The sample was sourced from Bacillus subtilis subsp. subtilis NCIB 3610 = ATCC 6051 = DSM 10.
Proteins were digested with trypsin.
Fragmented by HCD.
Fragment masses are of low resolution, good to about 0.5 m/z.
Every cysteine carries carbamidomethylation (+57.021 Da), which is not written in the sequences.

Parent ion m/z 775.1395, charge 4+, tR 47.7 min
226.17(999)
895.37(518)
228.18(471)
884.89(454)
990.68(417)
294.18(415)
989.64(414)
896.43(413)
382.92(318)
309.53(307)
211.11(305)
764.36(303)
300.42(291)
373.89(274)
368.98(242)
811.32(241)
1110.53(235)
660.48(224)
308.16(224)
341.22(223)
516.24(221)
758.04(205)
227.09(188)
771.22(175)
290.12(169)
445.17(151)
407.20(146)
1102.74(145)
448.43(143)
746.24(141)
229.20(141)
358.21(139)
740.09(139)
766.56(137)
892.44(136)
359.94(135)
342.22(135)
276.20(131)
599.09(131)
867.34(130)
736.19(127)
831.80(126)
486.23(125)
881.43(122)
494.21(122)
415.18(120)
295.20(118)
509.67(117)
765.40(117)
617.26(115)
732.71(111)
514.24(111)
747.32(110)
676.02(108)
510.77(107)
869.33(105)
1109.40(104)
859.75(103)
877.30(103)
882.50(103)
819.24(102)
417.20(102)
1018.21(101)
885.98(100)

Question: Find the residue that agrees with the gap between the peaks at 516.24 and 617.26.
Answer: The gap amounts to 101.02; the matching residue is threonine (T) at residue mass 101.05.

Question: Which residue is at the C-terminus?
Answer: Lysine, symbol K.

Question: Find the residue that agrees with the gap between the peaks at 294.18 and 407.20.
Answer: The two peaks differ by 113.02; this matches leucine or isoleucine (L/I), residue mass 113.08.

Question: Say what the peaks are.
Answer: b3-H2O+ (290.12), y2+ (294.18), b3+ (308.16), b6++ (309.53), b7++ (382.92), y3+ (407.20), a4+ (417.20), b4+ (445.17), b8++ (448.43), y4+ (494.21), b5+ (516.24), b6+ (617.26), y12++ (676.02), b7+ (764.36), b7+ isotope (765.40), y15++ (811.32), y7+ (881.43), y16++ (884.89), b8+ (895.37), y18++ (989.64)

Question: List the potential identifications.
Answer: HGLHATFMPKPLFGVNGSGMHCNLSLFK, 0.99

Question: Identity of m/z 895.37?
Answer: The peak at m/z 895.37 is b8+: the first 8 residues (HGLHATFM), charge 1+.

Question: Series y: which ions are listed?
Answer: y2, y3, y4, y7, y12, y15, y16 and y18.